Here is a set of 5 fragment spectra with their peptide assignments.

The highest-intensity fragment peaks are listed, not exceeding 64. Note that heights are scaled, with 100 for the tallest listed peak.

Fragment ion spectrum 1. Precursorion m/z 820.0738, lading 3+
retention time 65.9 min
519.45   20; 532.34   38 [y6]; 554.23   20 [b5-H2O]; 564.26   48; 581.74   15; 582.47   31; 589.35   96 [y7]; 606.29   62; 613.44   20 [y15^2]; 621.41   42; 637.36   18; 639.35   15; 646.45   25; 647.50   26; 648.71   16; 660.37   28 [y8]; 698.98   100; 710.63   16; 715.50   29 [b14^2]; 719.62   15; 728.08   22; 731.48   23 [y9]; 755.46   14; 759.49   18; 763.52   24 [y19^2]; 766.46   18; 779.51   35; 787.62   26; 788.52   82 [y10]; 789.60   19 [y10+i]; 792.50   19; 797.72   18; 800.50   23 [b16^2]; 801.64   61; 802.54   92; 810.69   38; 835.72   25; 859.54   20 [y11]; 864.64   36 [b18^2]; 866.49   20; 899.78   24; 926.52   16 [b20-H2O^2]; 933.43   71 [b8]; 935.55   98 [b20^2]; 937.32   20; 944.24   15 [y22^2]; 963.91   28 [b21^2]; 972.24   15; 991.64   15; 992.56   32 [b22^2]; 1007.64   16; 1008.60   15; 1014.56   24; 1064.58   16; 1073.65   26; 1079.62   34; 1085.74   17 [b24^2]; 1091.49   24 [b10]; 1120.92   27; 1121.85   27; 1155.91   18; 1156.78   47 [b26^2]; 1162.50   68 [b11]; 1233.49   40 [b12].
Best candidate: AIEEEFDVSAAAPVAVAGAAGGDAAAK
Estimated probability: 99%
Mods: none | Calculated mass: 2457.2023 Da | Precursor mass error: -1.1 ppm

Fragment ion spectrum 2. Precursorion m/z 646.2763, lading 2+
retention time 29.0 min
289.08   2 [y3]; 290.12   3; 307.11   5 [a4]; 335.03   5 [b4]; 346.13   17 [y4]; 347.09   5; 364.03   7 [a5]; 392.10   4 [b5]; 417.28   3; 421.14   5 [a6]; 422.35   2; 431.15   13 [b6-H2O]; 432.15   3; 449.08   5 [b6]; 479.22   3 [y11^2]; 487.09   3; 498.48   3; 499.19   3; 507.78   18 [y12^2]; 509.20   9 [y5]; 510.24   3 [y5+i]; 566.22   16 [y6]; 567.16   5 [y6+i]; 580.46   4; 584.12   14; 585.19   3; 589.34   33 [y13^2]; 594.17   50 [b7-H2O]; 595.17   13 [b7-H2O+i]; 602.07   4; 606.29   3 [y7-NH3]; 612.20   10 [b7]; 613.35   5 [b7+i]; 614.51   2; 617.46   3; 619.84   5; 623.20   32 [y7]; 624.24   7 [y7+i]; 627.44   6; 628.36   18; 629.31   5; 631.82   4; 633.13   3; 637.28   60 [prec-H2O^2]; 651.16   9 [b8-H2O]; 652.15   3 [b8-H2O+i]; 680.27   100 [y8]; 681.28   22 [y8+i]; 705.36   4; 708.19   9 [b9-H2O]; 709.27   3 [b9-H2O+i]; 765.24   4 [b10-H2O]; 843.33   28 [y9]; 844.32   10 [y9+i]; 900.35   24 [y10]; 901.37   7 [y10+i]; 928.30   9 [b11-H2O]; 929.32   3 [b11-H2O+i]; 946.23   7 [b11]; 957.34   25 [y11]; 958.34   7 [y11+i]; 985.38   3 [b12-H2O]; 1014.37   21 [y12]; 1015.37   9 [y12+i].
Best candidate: GGYGGGYGGGYGGGR
Estimated probability: 99%
Mods: none | Calculated mass: 1290.5378 Da | Precursor mass error: +0.2 ppm

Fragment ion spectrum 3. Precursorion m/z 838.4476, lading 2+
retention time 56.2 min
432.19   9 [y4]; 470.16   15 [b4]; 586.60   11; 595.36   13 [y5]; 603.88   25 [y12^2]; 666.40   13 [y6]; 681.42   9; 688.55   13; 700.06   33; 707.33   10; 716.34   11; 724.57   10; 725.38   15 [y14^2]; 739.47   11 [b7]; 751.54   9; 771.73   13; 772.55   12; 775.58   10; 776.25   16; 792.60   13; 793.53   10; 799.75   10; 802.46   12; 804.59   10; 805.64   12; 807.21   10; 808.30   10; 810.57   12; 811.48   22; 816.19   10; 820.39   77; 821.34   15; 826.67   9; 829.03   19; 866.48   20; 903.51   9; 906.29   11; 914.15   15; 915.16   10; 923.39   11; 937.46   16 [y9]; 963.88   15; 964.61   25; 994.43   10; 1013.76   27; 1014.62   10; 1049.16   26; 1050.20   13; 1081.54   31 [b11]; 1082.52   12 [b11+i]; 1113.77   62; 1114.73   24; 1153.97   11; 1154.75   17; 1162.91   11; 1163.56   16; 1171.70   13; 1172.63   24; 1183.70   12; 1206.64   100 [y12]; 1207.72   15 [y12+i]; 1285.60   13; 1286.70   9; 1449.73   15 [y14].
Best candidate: IINEPTASALAYGLDK
Estimated probability: 90%
Mods: none | Calculated mass: 1674.8829 Da | Precursor mass error: -1.3 ppm

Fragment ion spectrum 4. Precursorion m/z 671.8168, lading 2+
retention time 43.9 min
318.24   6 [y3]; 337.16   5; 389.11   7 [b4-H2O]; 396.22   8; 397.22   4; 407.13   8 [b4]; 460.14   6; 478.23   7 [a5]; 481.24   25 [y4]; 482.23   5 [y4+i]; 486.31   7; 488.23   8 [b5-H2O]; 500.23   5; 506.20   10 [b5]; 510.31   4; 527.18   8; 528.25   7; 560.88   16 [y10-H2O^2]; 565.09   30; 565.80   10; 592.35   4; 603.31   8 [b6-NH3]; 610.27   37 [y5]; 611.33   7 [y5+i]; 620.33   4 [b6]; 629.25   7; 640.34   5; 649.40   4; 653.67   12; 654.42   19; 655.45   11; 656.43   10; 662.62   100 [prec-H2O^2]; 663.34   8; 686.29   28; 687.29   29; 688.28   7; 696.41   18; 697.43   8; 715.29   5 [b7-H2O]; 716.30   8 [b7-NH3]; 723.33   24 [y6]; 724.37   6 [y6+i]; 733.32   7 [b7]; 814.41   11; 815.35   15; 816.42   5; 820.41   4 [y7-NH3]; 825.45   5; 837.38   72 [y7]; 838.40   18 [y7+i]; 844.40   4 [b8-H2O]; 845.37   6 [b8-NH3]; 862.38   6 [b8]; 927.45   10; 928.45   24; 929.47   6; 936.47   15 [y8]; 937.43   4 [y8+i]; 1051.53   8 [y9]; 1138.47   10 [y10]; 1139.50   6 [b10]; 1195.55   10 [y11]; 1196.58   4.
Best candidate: FGSDVNLEYNGK
Estimated probability: 99%
Mods: none | Calculated mass: 1341.6201 Da | Precursor mass error: -0.8 ppm

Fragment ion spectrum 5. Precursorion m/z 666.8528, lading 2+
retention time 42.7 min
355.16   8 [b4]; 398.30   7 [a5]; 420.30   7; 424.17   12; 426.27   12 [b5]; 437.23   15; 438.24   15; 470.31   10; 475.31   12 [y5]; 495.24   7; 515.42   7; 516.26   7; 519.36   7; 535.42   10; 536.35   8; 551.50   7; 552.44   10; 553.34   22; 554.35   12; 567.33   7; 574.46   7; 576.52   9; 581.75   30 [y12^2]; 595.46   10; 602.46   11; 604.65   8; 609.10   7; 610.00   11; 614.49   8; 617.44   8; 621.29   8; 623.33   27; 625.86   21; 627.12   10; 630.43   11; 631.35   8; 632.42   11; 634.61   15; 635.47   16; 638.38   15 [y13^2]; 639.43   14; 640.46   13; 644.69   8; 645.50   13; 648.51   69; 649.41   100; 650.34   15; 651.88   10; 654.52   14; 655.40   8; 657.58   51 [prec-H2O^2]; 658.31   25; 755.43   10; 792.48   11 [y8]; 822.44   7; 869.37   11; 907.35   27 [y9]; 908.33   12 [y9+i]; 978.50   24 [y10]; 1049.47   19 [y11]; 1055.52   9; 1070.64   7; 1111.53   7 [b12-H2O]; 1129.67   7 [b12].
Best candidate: GILAADESTGTIGK
Estimated probability: 98%
Mods: none | Calculated mass: 1331.6933 Da | Precursor mass error: -1.7 ppm

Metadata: Cleavage enzyme: trypsin. Instrument and fragmentation method: LTQ Orbitrap Velos, CID. Fragment masses are of low resolution, good to about 0.5 m/z.